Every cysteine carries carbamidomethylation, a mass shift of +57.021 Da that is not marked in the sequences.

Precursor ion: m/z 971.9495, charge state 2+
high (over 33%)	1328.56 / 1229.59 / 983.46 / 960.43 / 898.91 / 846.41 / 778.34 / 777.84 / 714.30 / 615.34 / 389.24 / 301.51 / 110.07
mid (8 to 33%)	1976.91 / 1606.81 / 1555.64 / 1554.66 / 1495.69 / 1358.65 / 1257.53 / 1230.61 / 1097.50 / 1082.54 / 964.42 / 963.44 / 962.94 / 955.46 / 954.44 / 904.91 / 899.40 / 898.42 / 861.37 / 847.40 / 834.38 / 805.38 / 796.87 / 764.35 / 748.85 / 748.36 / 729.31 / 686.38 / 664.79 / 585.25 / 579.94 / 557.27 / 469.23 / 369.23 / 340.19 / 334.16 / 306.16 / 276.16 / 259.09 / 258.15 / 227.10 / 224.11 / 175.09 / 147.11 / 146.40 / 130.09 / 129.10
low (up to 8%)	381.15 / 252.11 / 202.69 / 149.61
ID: FWNHEFVHCAPEIEK 99%
Modifications: only the fixed ones
Molecular formula: C90H123N23O24S
Share of listed intensity explained: 73%
Residues whose order the peaks leave open: P11-E12
Assignments: 615.34 y5, 983.46 y8, 1229.59 y10, 960.43 b7, 714.30 b5, 898.91 b14++, 778.34 b12++ 13C, 389.24 y3, 110.07 H immonium, 846.41 y7, 1328.56 b10, 777.84 b12++, 276.16 y2, 963.44 precursor-NH3++, 861.37 b6, 664.79 b10++, 1358.65 y11, 805.38 y13++, 686.38 y6, 1082.54 y9, 1257.53 b9, 962.94 precursor-H2O++, 147.11 y1, 796.87 y13-NH3++, 1495.69 y12, 1097.50 b8, 227.10 internal PE, 258.15 y2-H2O, 469.23 internal PEIE, 129.10 y1-H2O, 130.09 y1-NH3, 834.38 b13++, 585.25 b4, 898.42 y14++, 334.16 b2, 1554.66 b12, 306.16 a2, 224.11 internal NH-CO, 748.36 y12++, 252.11 internal NH

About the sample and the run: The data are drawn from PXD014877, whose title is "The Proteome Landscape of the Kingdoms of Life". Sample details: organism: Gallus gallus; fraction: high-pH fraction 7. Proteolytic enzyme: trypsin. Instrument used: Q Exactive. Fragmentation used: HCD.